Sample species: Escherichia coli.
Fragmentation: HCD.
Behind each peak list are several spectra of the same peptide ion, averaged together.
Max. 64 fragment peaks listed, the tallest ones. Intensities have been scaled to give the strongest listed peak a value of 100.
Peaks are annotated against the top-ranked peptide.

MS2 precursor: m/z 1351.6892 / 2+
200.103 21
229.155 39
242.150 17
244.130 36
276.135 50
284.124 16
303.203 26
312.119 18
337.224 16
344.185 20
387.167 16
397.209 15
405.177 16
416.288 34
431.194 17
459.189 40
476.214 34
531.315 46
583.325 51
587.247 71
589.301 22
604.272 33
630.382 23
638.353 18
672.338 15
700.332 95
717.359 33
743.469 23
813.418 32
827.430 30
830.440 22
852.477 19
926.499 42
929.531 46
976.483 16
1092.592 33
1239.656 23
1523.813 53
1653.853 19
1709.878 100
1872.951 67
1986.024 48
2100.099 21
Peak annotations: 303.20 is y3, 416.29 is y4, 531.32 is y5, 630.38 is y6, 743.47 is y7, 929.53 is y9, 1092.59 is y10, 1239.66 is y11, 1523.81 is y14, 1709.88 is y16, 1872.95 is y17, 1986.02 is y18, 200.10 is b2, 476.21 is b4, 604.27 is b5, 717.36 is b6, 830.44 is b7, 229.16 is y2-NH3, 312.12 is b3-NH3, 459.19 is b4-NH3, 587.25 is b5-NH3, 700.33 is b6-NH3, 813.42 is b7-NH3, 976.48 is b8-NH3, 242.15 is int. QI, 276.14 is int. FQ, 387.17 is int. EFQ-H2O, 405.18 is int. EFQ
Likeliest peptide: QAEFQILYGEGINFYGELVDLGVK
Confidence: near certain, 99%
Modified residues: none | Chemical formula: C126H188N28O38 | Calculated monoisotopic mass: 2701.3639 Da | Matched intensity: 75% | Backbone bonds with an ion: 15 of 23 | From protein: Protein RecA (recA, P0A7G6) | Protein positions: 258-281 | Stretches of unproven order: Q1-A2, E3-F4, G9-E10, G11-N13, G16-E17, G22-K24